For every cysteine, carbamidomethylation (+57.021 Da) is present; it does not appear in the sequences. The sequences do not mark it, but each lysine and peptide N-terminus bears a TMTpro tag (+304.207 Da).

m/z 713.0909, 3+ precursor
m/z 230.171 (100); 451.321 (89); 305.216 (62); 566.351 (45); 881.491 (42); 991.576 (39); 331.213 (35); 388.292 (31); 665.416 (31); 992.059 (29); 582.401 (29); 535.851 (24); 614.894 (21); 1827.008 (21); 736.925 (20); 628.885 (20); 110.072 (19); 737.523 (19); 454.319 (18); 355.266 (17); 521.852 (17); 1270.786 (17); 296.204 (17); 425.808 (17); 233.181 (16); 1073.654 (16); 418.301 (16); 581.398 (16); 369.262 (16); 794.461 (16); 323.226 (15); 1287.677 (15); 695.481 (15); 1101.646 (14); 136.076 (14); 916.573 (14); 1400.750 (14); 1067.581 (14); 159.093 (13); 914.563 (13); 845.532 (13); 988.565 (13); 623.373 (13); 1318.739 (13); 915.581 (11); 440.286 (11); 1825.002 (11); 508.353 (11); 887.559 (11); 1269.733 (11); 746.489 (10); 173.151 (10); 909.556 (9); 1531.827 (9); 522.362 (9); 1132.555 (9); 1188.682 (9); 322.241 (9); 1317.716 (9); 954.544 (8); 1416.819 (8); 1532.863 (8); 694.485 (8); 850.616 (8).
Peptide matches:
#1 KIGYWSEVDK: confident
Mods: only the fixed ones; Calculated monoisotopic mass: 2136.2401 Da; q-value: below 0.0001; Observed mass: 2136.251 Da
Peak labels:
136.076: imm(Y)
159.093: imm(W)
305.216: cleaved tag
369.262: b1++
425.808: b2++
451.321: y1
454.319: b3++
535.851: b4++
566.351: y2
628.885: b5++
665.416: y3
736.925: b7++
737.523: b1
794.461: y4
850.616: b2
881.491: y5
1067.581: y6
1287.677: y8
1400.750: y9

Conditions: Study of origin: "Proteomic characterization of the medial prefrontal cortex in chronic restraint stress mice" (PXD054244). The sample was obtained from Mus musculus. Sample conditions: material: medial prefrontal cortex. Digestion of the proteins employed trypsin. These spectra were measured on Orbitrap Fusion Lumos.